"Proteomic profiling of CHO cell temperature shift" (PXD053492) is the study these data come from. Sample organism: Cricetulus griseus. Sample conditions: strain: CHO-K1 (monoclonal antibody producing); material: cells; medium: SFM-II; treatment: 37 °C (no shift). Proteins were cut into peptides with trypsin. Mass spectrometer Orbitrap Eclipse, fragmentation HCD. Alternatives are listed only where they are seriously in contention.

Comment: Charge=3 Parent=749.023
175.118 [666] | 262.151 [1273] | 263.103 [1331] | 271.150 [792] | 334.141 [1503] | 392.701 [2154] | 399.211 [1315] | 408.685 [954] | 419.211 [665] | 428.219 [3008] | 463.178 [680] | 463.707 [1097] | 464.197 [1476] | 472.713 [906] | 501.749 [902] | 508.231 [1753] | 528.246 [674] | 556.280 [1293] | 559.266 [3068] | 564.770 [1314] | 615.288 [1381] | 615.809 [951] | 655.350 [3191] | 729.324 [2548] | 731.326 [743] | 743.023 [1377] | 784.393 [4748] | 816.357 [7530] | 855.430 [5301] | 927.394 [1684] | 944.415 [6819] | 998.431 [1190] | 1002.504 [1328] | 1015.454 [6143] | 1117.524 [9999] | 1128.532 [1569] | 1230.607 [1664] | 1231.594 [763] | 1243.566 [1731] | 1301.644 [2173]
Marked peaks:
y1 +R 175.118
y2 +S 262.151
y3 +H 399.211
y4 +E 528.246
y5 +S 615.288
y6 +N 729.324
y7 +S 816.357
y7 2+ 408.685
y8 +Q 944.415
y8 2+ 472.713
y9 +A 1015.454
y9 2+ 508.231
y10 +L 1128.532
y10 2+ 564.770
y11 +D 1243.566
b2 +RN 271.150
b5 +PST 556.280
b6 +V 655.350
b7 +E 784.393
b7 2+ 392.701
b8 +A 855.430
b8 2+ 428.219
b9 +F 1002.504
b9 2+ 501.749
b10 +D 1117.524
b10 2+ 559.266
b11 +L 1230.607
b11 2+ 615.809
b12 +A 1301.644
y8-NH3 927.394
y8-H2O 2+ 463.707
y8-NH3 2+ 464.197
y9-NH3 998.431
b8-H2O 2+ 419.211
p-H2O 3+ 743.023
internal FD 263.103
internal AFD 334.141
internal EAFD 463.178
Proposed sequence: RNPSTVEAFDLAQSNSEHSR
Match confidence: 99%
Lower-ranked matches: -
PTMs: none
Chemical formula: C92H145N31O35